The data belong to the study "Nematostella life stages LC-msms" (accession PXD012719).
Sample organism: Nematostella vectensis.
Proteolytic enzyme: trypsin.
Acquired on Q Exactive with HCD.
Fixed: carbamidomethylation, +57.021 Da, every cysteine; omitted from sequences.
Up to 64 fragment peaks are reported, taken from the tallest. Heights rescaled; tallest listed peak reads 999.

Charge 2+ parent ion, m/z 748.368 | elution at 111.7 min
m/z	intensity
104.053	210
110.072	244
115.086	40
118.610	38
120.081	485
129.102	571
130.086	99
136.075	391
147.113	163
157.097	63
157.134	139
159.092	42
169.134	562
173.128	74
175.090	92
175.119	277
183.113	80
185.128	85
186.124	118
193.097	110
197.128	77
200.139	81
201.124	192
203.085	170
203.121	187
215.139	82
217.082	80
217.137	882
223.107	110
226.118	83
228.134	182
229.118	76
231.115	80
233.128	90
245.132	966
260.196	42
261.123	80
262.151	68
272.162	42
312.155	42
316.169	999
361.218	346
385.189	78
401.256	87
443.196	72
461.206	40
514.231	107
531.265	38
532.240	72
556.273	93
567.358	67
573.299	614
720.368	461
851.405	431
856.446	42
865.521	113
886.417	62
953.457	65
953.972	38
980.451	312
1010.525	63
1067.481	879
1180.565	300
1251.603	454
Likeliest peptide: IMALSEMFPDSVR
Est. probability: 99%
PTMs: none
Molecular formula: C65H106N16O20S2
Monoisotopic mass: 1494.7211 Da
Bond coverage: 9 of 12
Protein match: Mitochondrial import receptor subunit TOM22 homolog (NEMVEDRAFT_v1g126388, A7SPU1)
Location: 11-23
Protein's organism: Nematostella vectensis
Precursor neutral mass: 1494.721 Da
Order not shown by the fragments: I1-M2, P9-D10, S11-V12
Peak annotations: 175.12 (y1 +R), 361.22 (y3 +SV), 573.30 (y5 +PD), 720.37 (y6 +F), 851.41 (y7 +M), 980.45 (y8 +E), 1067.48 (y9 +S), 1180.57 (y10 +L), 1251.60 (y11 +A), 245.13 (b2 +IM), 316.17 (b3 +A), 556.27 (y5-NH3), 217.14 (a2), 157.13 (int(AL-CO)), 173.13 (int(LS-CO)), 175.09 (int(MA-CO)), 183.11 (int(LS-H2O)), 185.13 (int(AL)), 201.12 (int(LS)), 203.09 (int(MA)), 217.08 (int(SE)), 272.16 (int(ALS)), 461.21 (int(LSEM)), 104.05 (imm(M)), 120.08 (imm(F))